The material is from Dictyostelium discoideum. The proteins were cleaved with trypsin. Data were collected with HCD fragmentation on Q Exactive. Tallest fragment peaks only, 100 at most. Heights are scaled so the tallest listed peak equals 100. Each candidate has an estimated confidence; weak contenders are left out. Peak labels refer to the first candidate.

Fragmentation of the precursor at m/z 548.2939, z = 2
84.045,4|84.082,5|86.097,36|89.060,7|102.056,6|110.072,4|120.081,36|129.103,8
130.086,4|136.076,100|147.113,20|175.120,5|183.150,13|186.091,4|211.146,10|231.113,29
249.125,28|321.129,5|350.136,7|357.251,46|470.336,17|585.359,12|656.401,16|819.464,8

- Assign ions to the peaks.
  147.11	y(1) +K
357.25	y(3) +PI
470.34	y(4) +L
585.36	y(5) +D
656.40	y(6) +A
819.46	y(7) +Y
129.10	y(1)-H2O
130.09	y(1)-NH3
102.06	a(1)
249.13	a(2)
183.15	int(LP-CO)
211.15	int(LP)
350.14	int(YAD)
84.05	immonium E-H2O
84.08	immonium K-NH3
86.10	immonium L/I
120.08	immonium F
136.08	immonium Y

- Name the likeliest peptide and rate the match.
  - EFYADLPIK | 99%

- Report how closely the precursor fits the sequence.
  The mass error is +7.7 ppm, as the calculated m/z is 548.2897.

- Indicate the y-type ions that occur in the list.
  y1, y3, y4, y5, y6 and y7.

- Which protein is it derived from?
  Rhodanese domain-containing protein (DDB_G0277009, Q550W5), residues 159 to 167.

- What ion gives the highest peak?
  m/z 136.076 is due to immonium Y, that is, the immonium ion of tyrosine.